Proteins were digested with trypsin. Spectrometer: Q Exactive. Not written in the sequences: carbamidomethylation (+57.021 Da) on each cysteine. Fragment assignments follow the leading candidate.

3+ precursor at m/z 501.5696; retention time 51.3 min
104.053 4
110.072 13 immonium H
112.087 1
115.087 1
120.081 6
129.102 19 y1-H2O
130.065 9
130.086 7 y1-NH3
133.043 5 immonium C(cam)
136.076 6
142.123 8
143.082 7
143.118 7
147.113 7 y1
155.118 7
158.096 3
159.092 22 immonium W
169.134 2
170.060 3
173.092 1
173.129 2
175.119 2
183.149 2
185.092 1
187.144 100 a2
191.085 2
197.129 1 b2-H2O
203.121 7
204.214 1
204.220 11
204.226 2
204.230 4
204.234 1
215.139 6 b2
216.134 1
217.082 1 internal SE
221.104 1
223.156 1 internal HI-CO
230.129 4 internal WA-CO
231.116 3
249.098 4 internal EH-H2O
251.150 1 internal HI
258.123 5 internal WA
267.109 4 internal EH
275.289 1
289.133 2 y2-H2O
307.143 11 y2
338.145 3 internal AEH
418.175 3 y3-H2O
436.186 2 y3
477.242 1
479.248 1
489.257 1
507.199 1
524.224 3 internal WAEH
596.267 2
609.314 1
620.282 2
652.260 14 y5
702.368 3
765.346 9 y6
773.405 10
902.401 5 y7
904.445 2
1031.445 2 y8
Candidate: TIWAEHISEECK
Estimated confidence: 99%
Close rivals: none close
Molecular formula: C65H99N17O22S; Calculated monoisotopic mass: 1501.6871 Da; Mass error: -0.1 ppm; Matched intensity: 67%; Bonds covered: 8 of 11; Precursor neutral mass: 1501.687 Da; Order not fixed by the main ion series: T1-I2, W3-A4, S8-E9